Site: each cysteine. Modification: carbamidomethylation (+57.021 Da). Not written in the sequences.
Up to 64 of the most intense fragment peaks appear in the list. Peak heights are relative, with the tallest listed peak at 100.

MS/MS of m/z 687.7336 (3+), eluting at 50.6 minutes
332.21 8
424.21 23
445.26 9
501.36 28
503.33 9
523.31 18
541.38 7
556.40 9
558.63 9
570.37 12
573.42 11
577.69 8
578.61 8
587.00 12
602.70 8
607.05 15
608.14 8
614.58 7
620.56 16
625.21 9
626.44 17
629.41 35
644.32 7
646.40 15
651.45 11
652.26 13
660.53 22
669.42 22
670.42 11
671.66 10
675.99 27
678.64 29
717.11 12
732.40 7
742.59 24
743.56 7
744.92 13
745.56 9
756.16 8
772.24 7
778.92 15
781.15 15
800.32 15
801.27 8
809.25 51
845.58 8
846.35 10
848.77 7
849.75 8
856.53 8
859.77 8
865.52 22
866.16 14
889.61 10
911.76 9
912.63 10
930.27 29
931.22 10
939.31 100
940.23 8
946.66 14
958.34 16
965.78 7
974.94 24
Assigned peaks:
* 501.36 = y5
* 629.41 = y6
* 742.59 = y7
* 889.61 = y8
* 946.66 = y9
* 744.92 = y14(2+)
* 809.25 = y15(2+)
* 865.52 = y16(2+)
* 939.31 = y17(2+)
* 974.94 = y18(2+)
* 332.21 = b3
* 445.26 = b4
* 573.42 = b5
* 558.63 = b10(2+)
* 587.00 = b11(2+)
* 660.53 = b12(2+)
* 717.11 = b13(2+)
* 781.15 = b14(2+)
* 958.34 = b18(2+)
* 856.53 = y16-H2O(2+)
* 965.78 = y18-H2O(2+)
* 556.40 = b5-NH3
* 669.42 = b6-NH3
* 670.42 = b6-NH3 13C
* 743.56 = y7 13C
Peptide call: IAFLQLRDGTGFIQGVVVK (high, 99%)
PTMs: none | Monoisotopic mass: 2060.1782 Da | Precursor error: +0.4 ppm | Share of listed intensity explained: 52%

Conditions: Sample origin: Bacillus subtilis subsp. subtilis str. 168. Recorded for this sample: strain: 168 trp+; material: cells (intracellular proteins); extract: Lys-C digest; method: LTQ Orbitrap Elite, CID. MS2 fragmentation method: CID. Fragments were measured at unit resolution, so match them within 0.5 m/z.